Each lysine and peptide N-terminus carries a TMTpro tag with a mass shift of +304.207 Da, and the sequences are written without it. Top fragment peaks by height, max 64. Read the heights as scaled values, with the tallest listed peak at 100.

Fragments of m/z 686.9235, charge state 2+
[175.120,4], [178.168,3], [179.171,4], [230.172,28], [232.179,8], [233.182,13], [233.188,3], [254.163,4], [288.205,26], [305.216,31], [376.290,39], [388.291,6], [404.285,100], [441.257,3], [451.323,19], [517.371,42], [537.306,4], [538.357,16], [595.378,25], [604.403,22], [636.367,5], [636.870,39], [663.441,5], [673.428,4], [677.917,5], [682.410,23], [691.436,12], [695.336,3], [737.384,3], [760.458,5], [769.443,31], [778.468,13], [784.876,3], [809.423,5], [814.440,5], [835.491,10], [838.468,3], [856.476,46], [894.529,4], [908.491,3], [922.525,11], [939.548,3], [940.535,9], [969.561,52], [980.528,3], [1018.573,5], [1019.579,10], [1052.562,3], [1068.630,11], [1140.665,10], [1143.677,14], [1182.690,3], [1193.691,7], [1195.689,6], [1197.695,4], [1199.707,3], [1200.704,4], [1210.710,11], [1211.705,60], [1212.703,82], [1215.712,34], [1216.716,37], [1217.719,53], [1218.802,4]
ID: VISSSGSK
Confidence: firm, 99%
Lower-ranked matches: -
Mods: only the fixed ones | Theoretical neutral mass: 1371.8219 Da | Precursor mass error: +7.7 ppm | Bond coverage: 7 of 7 | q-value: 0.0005 | Protein match: Microtubule-actin cross-linking factor 1, isoforms 6/7 (Macf1, Q69ZZ9) | Position in protein: 3178-3185 | Organism: Mus musculus | Neutral mass: 1371.832 Da
What each peak is:
[175.120,4] = unassigned, [178.168,3] = unassigned, [179.171,4] = unassigned, [230.172,28] = unassigned, [232.179,8] = unassigned, [233.182,13] = unassigned, [233.188,3] = unassigned, [254.163,4] = unassigned, [288.205,26] = unassigned, [305.216,31] = whole tag, [376.290,39] = a1, [388.291,6] = unassigned, [404.285,100] = b1, [441.257,3] = unassigned, [451.323,19] = y1, [517.371,42] = b2, [537.306,4] = unassigned, [538.357,16] = y2, [595.378,25] = y3, [604.403,22] = b3, [636.367,5] = unassigned, [636.870,39] = unassigned, [663.441,5] = a4, [673.428,4] = b4-18, [677.917,5] = parent-18^2, [682.410,23] = y4, [691.436,12] = b4, [695.336,3] = unassigned, [737.384,3] = unassigned, [760.458,5] = b5-18, [769.443,31] = y5, [778.468,13] = b5, [784.876,3] = unassigned, [809.423,5] = unassigned, [814.440,5] = unassigned, [835.491,10] = b6, [838.468,3] = y6-18, [856.476,46] = y6, [894.529,4] = a7, [908.491,3] = unassigned, [922.525,11] = b7, [939.548,3] = unassigned, [940.535,9] = unassigned, [969.561,52] = y7, [980.528,3] = unassigned, [1018.573,5] = unassigned, [1019.579,10] = unassigned, [1052.562,3] = unassigned, [1068.630,11] = unassigned, [1140.665,10] = unassigned, [1143.677,14] = unassigned, [1182.690,3] = unassigned, [1193.691,7] = unassigned, [1195.689,6] = unassigned, [1197.695,4] = unassigned, [1199.707,3] = unassigned, [1200.704,4] = unassigned, [1210.710,11] = unassigned, [1211.705,60] = unassigned, [1212.703,82] = unassigned, [1215.712,34] = unassigned, [1216.716,37] = unassigned, [1217.719,53] = unassigned, [1218.802,4] = unassigned

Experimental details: Species sampled: Mus musculus. Conditions of this sample: run type: fraction series; material: hippocampus; fraction: 9. The proteins underwent trypsin digestion. Instrument = Orbitrap Exploris 480; fragmentation = HCD.